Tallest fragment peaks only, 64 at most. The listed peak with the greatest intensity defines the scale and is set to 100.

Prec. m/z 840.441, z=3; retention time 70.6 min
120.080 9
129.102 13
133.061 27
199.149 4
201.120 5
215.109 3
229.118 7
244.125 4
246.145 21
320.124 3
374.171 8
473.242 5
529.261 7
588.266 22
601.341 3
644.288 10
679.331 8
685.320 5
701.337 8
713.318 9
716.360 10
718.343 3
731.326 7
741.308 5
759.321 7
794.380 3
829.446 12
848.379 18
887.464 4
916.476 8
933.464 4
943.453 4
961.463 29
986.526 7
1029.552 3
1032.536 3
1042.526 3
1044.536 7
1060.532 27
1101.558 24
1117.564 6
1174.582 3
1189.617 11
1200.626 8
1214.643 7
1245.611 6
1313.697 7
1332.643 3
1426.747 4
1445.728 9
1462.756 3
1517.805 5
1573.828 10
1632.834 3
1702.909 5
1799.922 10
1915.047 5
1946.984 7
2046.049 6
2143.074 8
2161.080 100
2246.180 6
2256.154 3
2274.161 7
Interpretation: DKADVDGFLVGGASLKPEFVDIIN
Confidence in the match: very high, 99%
Molecular formula: C114H179N27O37 | Explained intensity: 63% | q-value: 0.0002 | Order not shown by the fragments: D1-V5, G7-F8, P17-E18
Annotated peaks: 133.061 (y1), 246.145 (y2), 529.261 (b5), 644.288 (b6), 848.379 (b8), 961.463 (b9), 1060.532 (b10), 1174.582 (b12), 1245.611 (b13), 1332.643 (b14), 1445.728 (b15), 1573.828 (b16), 1799.922 (b18), 1946.984 (b19), 2046.049 (b20), 2161.080 (b21), 2274.161 (b22), 229.118 (y2-NH3), 943.453 (b9-H2O), 1042.526 (b10-H2O), 2143.074 (b21-H2O), 2256.154 (b22-H2O), 933.464 (a9), 1032.536 (a10), 2246.180 (a22), 320.124 (internal DGF), 374.171 (internal PEF), 473.242 (internal PEFV), 588.266 (internal PEFVD), 120.080 (immonium F)

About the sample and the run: Protease for the digest: trypsin.